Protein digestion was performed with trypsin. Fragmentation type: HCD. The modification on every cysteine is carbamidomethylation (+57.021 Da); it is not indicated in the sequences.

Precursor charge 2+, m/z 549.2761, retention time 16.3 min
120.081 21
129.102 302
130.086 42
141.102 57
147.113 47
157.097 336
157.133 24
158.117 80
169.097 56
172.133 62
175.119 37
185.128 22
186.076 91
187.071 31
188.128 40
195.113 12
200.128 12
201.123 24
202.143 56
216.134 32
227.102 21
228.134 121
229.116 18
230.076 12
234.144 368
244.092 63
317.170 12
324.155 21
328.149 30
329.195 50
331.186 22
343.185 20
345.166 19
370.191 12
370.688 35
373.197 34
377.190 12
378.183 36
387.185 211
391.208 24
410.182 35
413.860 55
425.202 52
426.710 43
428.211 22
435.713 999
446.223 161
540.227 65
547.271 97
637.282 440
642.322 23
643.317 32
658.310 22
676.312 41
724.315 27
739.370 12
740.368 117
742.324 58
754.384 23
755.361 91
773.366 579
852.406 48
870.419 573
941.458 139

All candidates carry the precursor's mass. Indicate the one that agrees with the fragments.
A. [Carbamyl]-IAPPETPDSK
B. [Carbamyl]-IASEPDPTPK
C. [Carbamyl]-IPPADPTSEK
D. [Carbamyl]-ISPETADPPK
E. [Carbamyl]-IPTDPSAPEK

A. Ion types: b and y; matched: 12 for A, 6 for B, 4 for C, 3 for D and 3 for E.

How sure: almost certain
Peak annotations: 129.102: a1, 130.086: y1-NH3, 141.102: int. AP-CO, 147.113: y1, 157.097: b1, 169.097: int. AP, 195.113: int. PP, 216.134: y2-H2O, 227.102: int. PE, 228.134: b2, 234.144: y2, 324.155: int. PPE, 328.149: int. PET, 378.183: y7-H2O++, 387.185: y7++, 425.202: int. PPET, 426.710: y8-H2O++, 428.211: y4-H2O, 435.713: y8++, 446.223: y4, 540.227: int. PETPD, 547.271: y5, 637.282: int. PPETPD, 676.312: y6, 755.361: y7-H2O, 773.366: y7, 852.406: y8-H2O, 870.419: y8, 941.458: y9